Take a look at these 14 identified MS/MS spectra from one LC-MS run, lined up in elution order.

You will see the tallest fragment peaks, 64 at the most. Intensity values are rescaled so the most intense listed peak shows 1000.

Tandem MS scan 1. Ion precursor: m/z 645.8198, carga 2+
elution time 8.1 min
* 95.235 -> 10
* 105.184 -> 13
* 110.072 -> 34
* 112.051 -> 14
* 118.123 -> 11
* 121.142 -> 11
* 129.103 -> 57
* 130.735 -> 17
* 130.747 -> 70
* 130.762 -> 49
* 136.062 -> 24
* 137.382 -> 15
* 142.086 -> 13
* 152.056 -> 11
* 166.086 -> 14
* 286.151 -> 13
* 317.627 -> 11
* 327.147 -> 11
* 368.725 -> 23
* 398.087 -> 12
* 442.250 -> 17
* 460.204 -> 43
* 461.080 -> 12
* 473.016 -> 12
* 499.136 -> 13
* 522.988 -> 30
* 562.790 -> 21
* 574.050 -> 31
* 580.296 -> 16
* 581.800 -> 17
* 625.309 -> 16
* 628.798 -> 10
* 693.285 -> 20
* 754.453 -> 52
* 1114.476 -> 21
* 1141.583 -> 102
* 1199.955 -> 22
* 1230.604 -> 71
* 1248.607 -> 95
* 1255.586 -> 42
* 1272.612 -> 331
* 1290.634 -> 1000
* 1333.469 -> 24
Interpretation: ERRRREEEM - fairly high
Peak assignments: 286.151 b(2), 368.725 b(5)-H2O++, 442.250 b(3), 693.285 y(5), 754.453 b(5), 1141.583 b(8), 1290.634 prec

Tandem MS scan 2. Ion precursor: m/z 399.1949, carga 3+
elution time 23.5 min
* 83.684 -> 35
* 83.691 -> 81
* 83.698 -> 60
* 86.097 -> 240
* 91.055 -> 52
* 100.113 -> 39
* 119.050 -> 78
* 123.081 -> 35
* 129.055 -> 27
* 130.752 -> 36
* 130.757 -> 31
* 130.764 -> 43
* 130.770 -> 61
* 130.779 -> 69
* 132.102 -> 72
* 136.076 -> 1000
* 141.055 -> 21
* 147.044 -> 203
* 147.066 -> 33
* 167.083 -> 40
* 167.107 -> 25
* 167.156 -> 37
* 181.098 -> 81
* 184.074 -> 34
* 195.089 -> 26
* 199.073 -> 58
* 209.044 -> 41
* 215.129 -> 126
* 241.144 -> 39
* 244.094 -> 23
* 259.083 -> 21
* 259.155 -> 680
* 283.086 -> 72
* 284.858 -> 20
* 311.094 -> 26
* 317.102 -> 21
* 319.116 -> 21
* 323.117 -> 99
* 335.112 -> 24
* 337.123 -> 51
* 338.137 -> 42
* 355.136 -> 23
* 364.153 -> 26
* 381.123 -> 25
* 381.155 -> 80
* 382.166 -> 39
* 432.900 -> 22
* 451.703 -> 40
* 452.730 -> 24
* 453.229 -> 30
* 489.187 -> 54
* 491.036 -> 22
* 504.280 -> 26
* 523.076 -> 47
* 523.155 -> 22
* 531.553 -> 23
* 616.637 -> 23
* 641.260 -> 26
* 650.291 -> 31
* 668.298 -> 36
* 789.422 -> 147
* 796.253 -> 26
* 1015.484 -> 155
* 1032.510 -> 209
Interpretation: YQDERERSL - high
Peak assignments: 86.097 Imm-L/I, 132.102 y(1), 136.076 Imm-Y, 452.730 y(7)++, 504.280 y(4), 789.422 y(6), 1015.484 y(8)-NH3, 1032.510 y(8)

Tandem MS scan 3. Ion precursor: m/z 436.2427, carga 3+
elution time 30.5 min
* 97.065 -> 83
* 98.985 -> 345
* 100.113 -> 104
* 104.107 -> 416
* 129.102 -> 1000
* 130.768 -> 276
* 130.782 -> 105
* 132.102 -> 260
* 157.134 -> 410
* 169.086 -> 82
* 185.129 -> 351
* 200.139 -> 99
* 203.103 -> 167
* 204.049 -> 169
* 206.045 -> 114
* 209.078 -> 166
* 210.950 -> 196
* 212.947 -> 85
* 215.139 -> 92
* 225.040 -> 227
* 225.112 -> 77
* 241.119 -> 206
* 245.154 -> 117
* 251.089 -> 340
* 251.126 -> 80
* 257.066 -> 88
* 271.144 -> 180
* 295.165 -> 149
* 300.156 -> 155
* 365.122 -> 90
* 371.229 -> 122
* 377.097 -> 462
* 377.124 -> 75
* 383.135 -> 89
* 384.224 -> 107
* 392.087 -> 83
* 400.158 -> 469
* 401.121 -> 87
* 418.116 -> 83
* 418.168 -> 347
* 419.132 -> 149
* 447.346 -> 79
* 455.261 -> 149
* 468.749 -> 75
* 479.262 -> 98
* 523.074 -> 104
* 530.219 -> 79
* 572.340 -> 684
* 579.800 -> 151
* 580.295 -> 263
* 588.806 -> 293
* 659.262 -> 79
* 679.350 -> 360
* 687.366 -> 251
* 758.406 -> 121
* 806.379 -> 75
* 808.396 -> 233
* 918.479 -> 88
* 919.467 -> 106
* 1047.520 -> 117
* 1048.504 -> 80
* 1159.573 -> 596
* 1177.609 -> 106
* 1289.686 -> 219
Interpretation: KELKEYRNNL - fairly high
Peak assignments: 132.102 y(1), 241.119 b(2)-NH3, 371.229 b(3), 468.749 y(7)++, 579.800 b(9)-NH3++, 679.350 y(5), 808.396 y(6), 918.479 y(7)-H2O, 919.467 y(7)-NH3

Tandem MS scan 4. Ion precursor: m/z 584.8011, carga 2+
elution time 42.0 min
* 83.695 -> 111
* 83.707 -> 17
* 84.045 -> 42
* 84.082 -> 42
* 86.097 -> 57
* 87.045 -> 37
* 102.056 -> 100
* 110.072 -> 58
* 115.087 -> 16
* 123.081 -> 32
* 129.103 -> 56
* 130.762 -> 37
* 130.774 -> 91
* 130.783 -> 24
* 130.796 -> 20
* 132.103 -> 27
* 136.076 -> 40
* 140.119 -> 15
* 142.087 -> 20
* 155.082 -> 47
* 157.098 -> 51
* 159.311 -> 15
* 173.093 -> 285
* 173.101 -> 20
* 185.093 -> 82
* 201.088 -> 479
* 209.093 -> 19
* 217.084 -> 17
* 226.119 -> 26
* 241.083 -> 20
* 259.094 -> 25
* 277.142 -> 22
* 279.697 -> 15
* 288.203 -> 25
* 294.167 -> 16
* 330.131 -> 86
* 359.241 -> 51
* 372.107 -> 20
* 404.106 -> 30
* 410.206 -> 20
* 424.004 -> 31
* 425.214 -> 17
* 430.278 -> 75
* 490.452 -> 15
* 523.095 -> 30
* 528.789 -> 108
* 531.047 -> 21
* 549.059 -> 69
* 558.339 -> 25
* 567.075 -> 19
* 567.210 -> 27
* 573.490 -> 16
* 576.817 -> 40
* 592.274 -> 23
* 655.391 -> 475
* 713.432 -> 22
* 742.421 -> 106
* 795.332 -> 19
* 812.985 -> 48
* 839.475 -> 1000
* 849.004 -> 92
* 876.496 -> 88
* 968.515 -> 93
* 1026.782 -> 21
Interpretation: AEEPSPQAARL - high
Peak assignments: 84.045 Imm-E-H2O, 86.097 Imm-L/I, 102.056 Imm-E, 132.103 y(1), 157.098 int PS-CO, 173.093 a(2), 185.093 int PS, 201.088 b(2), 226.119 int PQ, 241.083 int EE-H2O, 259.094 int EE, 288.203 y(2), 330.131 b(3), 359.241 y(3), 410.206 int PSPQ, 430.278 y(4), 558.339 y(5), 655.391 y(6), 742.421 y(7), 839.475 y(8), 968.515 y(9)

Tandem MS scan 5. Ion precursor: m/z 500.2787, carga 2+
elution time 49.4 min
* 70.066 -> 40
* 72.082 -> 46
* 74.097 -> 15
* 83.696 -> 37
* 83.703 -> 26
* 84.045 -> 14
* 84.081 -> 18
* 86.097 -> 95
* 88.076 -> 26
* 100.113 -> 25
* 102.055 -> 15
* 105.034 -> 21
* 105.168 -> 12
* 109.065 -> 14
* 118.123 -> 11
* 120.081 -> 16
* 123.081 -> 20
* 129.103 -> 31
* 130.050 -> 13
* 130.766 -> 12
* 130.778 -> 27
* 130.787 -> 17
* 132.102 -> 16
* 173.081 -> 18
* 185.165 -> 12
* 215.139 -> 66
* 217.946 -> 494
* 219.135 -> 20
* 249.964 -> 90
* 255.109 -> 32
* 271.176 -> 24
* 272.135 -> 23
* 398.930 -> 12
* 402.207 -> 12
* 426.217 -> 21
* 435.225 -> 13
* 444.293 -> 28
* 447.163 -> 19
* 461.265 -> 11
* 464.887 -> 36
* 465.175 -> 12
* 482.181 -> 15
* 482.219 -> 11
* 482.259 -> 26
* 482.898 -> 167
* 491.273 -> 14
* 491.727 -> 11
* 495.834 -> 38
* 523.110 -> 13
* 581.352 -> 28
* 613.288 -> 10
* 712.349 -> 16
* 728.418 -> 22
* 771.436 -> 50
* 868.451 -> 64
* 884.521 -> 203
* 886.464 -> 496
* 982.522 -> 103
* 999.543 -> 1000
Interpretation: DRFHGVRL - high
Peak assignments: 72.082 Imm-V, 86.097 Imm-L/I, 120.081 Imm-F, 132.102 y(1), 255.109 b(2)-NH3, 271.176 y(2)-NH3, 272.135 b(2), 426.217 b(7)-NH3++, 444.293 y(4), 491.273 prec-H2O++, 581.352 y(5), 613.288 b(5), 712.349 b(6), 728.418 y(6), 868.451 b(7), 884.521 y(7), 999.543 prec

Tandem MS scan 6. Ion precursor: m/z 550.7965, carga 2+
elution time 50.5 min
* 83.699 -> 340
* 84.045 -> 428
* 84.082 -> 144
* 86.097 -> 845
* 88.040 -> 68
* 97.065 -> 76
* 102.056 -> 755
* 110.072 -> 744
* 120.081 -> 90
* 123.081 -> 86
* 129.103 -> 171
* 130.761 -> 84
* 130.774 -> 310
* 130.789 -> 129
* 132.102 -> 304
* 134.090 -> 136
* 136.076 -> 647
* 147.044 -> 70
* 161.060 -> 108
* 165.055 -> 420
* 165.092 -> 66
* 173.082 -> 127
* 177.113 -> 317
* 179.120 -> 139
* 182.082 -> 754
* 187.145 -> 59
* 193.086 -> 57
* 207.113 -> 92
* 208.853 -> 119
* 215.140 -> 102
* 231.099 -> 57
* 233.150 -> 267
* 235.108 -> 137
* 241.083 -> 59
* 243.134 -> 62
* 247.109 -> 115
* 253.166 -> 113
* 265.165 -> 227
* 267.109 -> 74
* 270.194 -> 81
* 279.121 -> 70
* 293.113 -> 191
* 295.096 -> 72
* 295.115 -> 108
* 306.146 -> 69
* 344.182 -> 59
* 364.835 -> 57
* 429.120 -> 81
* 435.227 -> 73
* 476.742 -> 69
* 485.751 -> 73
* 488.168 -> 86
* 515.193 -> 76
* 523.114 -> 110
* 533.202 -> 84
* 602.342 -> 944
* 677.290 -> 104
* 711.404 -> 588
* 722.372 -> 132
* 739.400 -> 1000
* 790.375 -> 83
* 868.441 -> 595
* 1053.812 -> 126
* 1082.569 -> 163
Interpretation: IRFANHETL - high
Peak assignments: 84.045 Imm-E-H2O, 86.097 Imm-L/I, 102.056 Imm-E, 110.072 Imm-H, 120.081 Imm-F, 132.102 y(1), 215.140 y(2)-H2O, 233.150 y(2), 253.166 b(2)-NH3, 270.194 b(2), 344.182 y(3)-H2O, 602.342 b(5), 711.404 a(6), 722.372 b(6)-NH3, 739.400 b(6), 868.441 b(7)

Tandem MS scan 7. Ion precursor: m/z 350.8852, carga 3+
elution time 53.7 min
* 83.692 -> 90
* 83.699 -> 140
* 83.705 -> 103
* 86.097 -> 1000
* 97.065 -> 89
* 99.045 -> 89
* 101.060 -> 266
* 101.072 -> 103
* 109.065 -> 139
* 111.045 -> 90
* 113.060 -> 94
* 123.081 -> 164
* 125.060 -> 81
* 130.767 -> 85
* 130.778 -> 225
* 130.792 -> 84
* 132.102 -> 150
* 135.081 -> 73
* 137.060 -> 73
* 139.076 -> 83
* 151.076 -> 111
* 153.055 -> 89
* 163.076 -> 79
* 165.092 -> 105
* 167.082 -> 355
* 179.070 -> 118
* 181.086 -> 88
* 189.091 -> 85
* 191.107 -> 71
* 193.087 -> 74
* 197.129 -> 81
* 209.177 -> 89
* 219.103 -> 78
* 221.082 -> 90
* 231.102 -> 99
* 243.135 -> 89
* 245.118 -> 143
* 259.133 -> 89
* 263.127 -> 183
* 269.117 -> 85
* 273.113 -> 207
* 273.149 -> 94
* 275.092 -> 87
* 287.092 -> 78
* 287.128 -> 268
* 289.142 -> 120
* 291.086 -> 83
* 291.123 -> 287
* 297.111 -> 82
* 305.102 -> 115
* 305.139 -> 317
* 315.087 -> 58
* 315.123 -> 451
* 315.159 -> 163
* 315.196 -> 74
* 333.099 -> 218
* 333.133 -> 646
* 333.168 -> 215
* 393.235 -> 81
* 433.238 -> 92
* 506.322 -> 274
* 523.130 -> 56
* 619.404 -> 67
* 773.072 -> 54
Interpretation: VRHLIATQL - high
Peak assignments: 86.097 Imm-L/I, 101.072 Imm-Q, 132.102 y(1), 243.135 y(2)-NH3, 393.235 b(3), 506.322 b(4), 619.404 b(5)

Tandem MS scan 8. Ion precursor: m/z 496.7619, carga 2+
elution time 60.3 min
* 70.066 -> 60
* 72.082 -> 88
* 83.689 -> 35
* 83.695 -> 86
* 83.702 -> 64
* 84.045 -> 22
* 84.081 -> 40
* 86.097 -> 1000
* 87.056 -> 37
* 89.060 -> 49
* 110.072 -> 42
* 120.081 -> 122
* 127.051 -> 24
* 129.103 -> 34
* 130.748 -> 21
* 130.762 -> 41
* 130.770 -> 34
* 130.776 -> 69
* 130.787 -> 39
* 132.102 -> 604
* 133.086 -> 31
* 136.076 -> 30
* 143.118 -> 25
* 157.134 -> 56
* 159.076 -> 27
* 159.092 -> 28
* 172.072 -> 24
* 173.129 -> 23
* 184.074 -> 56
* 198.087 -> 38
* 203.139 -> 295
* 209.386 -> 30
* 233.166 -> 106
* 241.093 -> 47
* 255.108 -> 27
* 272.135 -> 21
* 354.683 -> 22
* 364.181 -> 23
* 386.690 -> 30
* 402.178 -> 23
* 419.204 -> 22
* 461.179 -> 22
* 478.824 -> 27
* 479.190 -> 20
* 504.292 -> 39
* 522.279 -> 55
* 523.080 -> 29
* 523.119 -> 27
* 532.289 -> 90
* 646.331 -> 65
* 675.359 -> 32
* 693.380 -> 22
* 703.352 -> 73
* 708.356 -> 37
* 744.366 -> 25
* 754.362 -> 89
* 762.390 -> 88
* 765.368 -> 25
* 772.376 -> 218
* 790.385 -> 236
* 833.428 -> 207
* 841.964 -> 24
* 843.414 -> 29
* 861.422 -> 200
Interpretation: DRFINGSAL - high
Peak assignments: 86.097 Imm-L/I, 87.056 Imm-N, 120.081 Imm-F, 132.102 y(1), 159.076 int SA, 172.072 int NG, 203.139 y(2), 255.108 b(2)-NH3, 272.135 b(2), 386.690 b(7)-H2O++, 402.178 b(3)-NH3, 419.204 b(3), 504.292 a(4), 532.289 b(4), 646.331 b(5), 675.359 a(6), 703.352 b(6), 762.390 a(7), 772.376 b(7)-H2O, 790.385 b(7), 833.428 a(8), 843.414 b(8)-H2O, 861.422 b(8)

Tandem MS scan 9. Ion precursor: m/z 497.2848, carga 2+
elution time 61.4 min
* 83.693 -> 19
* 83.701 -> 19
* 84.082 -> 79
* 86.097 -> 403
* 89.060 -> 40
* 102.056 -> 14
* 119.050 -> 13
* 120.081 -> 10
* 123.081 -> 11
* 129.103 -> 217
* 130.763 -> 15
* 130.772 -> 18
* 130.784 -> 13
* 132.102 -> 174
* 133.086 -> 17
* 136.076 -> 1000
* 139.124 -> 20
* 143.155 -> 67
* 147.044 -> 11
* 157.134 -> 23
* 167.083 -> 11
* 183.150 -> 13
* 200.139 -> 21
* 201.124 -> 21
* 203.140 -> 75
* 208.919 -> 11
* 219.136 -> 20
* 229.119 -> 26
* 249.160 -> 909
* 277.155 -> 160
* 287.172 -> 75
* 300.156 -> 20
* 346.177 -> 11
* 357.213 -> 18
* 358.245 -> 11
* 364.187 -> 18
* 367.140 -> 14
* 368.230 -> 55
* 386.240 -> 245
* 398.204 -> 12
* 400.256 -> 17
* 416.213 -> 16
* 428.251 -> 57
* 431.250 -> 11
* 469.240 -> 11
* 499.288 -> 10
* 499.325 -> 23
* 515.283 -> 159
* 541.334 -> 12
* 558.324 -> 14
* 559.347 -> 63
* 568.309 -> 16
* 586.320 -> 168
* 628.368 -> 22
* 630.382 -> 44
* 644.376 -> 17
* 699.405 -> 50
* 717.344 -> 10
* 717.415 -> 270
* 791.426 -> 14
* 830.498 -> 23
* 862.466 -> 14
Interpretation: YLSAKVEAL - high
Peak assignments: 84.082 Imm-K-NH3, 86.097 Imm-L/I, 102.056 Imm-E, 132.102 y(1), 136.076 Imm-Y, 200.139 int AK, 201.124 int LS, 203.140 y(2), 229.119 int VE, 249.160 a(2), 277.155 b(2), 287.172 int SAK, 300.156 int VEA, 346.177 b(3)-H2O, 357.213 int KVE, 364.187 b(3), 386.240 int SAKV, 400.256 int LSAK, 428.251 int AKVE, 431.250 y(4), 541.334 y(5)-H2O, 559.347 y(5), 630.382 y(6), 644.376 b(6)-H2O, 699.405 y(7)-H2O, 717.415 y(7), 791.426 b(7), 830.498 y(8), 862.466 b(8)

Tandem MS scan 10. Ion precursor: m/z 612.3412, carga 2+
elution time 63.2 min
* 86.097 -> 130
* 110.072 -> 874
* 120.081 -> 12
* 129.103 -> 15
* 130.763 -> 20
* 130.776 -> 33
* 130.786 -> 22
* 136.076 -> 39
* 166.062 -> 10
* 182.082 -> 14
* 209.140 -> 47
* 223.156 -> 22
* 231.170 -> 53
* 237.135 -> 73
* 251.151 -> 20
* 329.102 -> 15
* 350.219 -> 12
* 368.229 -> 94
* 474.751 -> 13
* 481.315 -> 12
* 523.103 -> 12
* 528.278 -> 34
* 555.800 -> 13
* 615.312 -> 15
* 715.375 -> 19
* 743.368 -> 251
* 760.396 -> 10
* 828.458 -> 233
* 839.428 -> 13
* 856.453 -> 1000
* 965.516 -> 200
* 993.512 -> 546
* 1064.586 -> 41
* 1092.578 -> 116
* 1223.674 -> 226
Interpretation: RELESQLHVL - high
Peak assignments: 86.097 Imm-L/I, 110.072 Imm-H, 209.140 int HV-CO, 223.156 int LH-CO, 231.170 y(2), 237.135 int HV, 251.151 int LH, 350.219 y(3)-H2O, 368.229 y(3), 481.315 y(4), 528.278 b(4), 615.312 b(5), 715.375 a(6), 743.368 b(6), 828.458 a(7), 839.428 b(7)-NH3, 856.453 b(7), 965.516 a(8), 993.512 b(8), 1064.586 a(9), 1092.578 b(9), 1223.674 prec

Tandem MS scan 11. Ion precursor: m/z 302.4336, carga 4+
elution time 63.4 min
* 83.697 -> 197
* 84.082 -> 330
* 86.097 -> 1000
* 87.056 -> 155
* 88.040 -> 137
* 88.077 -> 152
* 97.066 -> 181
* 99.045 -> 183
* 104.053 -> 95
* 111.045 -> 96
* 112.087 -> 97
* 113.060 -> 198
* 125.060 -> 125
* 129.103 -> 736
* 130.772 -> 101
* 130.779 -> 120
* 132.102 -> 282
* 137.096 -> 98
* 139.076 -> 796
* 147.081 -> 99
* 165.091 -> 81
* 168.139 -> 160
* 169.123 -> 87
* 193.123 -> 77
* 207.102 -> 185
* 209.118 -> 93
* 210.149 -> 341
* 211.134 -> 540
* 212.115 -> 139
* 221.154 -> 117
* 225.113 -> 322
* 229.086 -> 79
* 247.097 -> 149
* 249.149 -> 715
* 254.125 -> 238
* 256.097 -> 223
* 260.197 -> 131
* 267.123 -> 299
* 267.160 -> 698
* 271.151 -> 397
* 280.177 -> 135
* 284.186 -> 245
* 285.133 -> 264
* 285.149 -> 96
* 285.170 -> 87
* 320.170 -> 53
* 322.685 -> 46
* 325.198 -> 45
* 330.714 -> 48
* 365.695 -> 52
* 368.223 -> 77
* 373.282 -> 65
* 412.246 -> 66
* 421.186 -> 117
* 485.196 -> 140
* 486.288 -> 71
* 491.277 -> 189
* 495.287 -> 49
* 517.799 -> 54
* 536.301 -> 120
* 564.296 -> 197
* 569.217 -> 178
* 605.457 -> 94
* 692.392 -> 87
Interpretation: NRIYRMIKL - high
Peak assignments: 84.082 Imm-K-NH3, 86.097 Imm-L/I, 87.056 a(1), 104.053 Imm-M, 112.087 Imm-R-NH3, 132.102 y(1), 254.125 b(2)-NH3, 260.197 y(2), 271.151 b(2), 330.714 y(5)++, 373.282 y(3), 412.246 y(6)++

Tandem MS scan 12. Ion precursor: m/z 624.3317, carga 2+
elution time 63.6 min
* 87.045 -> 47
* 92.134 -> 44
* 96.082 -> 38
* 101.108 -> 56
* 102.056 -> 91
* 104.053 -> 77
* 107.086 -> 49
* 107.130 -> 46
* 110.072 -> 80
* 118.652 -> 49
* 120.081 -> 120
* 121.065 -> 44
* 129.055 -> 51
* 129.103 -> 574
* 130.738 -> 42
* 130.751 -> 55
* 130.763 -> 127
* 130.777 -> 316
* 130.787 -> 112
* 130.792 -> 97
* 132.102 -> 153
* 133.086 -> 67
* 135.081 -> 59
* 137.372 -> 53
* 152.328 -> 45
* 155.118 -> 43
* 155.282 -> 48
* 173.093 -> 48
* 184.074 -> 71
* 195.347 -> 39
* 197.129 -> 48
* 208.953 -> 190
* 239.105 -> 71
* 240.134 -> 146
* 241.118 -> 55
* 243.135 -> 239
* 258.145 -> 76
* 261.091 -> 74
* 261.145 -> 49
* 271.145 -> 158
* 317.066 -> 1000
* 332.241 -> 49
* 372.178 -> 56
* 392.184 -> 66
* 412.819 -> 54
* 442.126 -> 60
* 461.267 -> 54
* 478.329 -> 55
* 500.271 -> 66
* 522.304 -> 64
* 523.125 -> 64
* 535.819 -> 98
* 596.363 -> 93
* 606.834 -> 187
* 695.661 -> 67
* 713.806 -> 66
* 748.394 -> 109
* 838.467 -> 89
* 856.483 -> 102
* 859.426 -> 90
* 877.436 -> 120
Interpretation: KELEEKVMEL - high
Peak assignments: 101.108 a(1), 102.056 Imm-E, 104.053 Imm-M, 132.102 y(1), 240.134 b(2)-H2O, 241.118 b(2)-NH3, 243.135 y(2)-H2O, 258.145 b(2), 261.145 y(2), 372.178 int ELE, 392.184 y(3), 500.271 b(4), 748.394 y(6), 838.467 b(7)-H2O, 856.483 b(7), 859.426 y(7)-H2O, 877.436 y(7)

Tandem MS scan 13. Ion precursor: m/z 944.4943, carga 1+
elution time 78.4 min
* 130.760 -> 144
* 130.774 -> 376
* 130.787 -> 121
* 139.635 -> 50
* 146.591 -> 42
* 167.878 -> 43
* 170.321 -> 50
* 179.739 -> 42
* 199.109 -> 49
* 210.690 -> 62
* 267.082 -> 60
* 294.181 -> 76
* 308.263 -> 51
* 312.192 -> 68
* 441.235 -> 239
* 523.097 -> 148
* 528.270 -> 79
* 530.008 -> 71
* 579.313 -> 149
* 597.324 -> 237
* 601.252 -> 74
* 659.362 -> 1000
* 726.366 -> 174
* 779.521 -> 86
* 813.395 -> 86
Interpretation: GEVPTIESL - fairly high
Peak assignments: 199.109 int PT, 294.181 int PTI-H2O, 312.192 int PTI, 441.235 int PTIE, 528.270 int PTIES, 579.313 b(6)-H2O, 597.324 b(6), 659.362 y(6), 726.366 b(7), 813.395 b(8)

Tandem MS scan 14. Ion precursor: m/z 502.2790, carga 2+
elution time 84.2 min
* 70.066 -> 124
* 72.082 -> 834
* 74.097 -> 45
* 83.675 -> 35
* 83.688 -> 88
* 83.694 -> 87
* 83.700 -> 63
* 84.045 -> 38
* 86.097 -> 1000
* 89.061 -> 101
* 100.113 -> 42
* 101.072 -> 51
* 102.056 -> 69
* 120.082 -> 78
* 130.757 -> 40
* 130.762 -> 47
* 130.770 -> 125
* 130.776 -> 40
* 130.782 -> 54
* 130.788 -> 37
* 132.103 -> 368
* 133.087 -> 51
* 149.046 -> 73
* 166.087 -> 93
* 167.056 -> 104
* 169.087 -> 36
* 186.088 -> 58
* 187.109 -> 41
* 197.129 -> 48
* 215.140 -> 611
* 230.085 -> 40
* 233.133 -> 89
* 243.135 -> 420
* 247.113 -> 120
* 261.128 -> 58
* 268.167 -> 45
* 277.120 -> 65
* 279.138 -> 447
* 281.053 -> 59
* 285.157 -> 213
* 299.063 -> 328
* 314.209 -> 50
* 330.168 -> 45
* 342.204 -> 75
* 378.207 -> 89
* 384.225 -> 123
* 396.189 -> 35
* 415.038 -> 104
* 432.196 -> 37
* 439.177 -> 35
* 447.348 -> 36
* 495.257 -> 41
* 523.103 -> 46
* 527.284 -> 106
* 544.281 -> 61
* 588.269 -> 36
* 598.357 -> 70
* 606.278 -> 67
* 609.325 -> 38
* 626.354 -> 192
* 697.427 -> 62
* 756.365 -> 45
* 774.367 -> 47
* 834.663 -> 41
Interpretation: LEVGQVVM[Oxidation]L - high
Peak assignments: 72.082 Imm-V, 84.045 Imm-E-H2O, 86.097 Imm-L/I, 101.072 Imm-Q, 102.056 Imm-E, 132.103 y(1), 186.088 int GQ, 215.140 a(2), 243.135 b(2), 247.113 int VM[Oxidation], 261.128 y(2)-H2O, 279.138 y(2), 285.157 int VGQ, 314.209 a(3), 342.204 b(3), 378.207 y(3), 384.225 int VGQV, 527.284 b(5), 598.357 a(6), 609.325 b(6)-NH3, 626.354 b(6), 697.427 y(7)-CH4SO

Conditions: The analysed material came from Homo sapiens. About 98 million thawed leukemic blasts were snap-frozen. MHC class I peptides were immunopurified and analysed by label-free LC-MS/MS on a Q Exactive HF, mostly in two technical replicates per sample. Sample conditions: material: leukemic blasts; clinical group: acute myeloid leukemia; extract: MHC class I peptides. The peptides were measured without protease digestion. Data acquired on Q Exactive HF.